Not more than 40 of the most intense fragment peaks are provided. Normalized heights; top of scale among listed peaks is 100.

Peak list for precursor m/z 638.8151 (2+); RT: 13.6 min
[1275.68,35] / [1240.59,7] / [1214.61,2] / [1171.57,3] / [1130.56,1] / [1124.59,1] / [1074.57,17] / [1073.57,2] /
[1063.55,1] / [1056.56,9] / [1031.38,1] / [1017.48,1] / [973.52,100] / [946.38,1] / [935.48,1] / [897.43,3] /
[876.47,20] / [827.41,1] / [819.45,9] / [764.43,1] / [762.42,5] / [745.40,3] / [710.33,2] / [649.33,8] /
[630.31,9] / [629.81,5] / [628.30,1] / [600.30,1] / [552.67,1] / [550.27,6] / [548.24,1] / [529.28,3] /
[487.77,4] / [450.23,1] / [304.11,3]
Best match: SDTPGGIVTC(+71.04)GAK [leaning, 70%]
Observed mass: 1275.616 Da
Fragment assignments: 304.11 (b3); 529.28 (y11-NH3²⁺); 550.27 (y5); 600.30 (a7); 628.30 (b7); 629.81 (precursor-H2O²⁺); 630.31 (precursor-NH3²⁺); 649.33 (y6); 745.40 (y7-NH3); 762.42 (y7); 819.45 (y8); 876.47 (y9); 973.52 (y10); 1056.56 (y11-H2O); 1074.57 (y11); 1171.57 (y12-H2O)

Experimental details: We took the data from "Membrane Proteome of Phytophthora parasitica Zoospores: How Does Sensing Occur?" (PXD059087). Sample: Phytophthora nicotianae. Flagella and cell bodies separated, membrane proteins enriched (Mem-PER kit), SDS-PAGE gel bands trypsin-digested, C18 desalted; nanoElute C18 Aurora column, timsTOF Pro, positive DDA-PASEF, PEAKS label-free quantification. Sample conditions: material: zoospore flagella membrane fraction; time: zoospore stage; medium: V8 liquid medium, then 2% water agar for 7 days, zoospores released in water; extract: membrane-enriched (Mem-PER), SDS-PAGE gel band in-gel tryptic digest. The proteins were cleaved with trypsin. Instrument of acquisition: timsTOF Pro.